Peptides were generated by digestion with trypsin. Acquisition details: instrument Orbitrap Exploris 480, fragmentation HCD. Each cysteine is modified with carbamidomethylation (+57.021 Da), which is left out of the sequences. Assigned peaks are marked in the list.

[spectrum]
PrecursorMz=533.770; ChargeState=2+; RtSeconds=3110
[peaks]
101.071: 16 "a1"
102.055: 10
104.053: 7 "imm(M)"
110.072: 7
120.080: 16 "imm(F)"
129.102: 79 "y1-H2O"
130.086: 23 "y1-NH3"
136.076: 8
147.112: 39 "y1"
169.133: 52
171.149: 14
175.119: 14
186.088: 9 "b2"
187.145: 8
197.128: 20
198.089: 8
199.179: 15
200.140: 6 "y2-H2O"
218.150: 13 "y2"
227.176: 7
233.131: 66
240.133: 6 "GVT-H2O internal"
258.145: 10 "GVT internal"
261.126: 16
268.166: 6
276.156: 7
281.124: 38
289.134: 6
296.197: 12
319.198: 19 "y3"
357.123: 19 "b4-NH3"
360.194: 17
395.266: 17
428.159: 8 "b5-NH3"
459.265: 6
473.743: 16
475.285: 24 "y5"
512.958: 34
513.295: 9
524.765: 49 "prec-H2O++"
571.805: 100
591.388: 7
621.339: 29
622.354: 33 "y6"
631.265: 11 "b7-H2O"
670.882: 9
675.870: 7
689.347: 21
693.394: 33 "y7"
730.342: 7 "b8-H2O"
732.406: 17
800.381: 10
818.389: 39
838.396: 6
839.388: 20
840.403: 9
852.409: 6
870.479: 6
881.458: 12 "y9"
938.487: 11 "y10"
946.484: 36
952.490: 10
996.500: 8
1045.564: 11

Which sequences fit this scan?
QGGMAFGVTAK - 99%
Probable co-eluting peptide: M(+15.99)IVVPVKEGENIEK (3+, m/z 534.29): 261.126 b2; 276.156 y2; 360.194 b3; 459.265 b4; 689.347 y6; 818.389 y7; 946.484 y8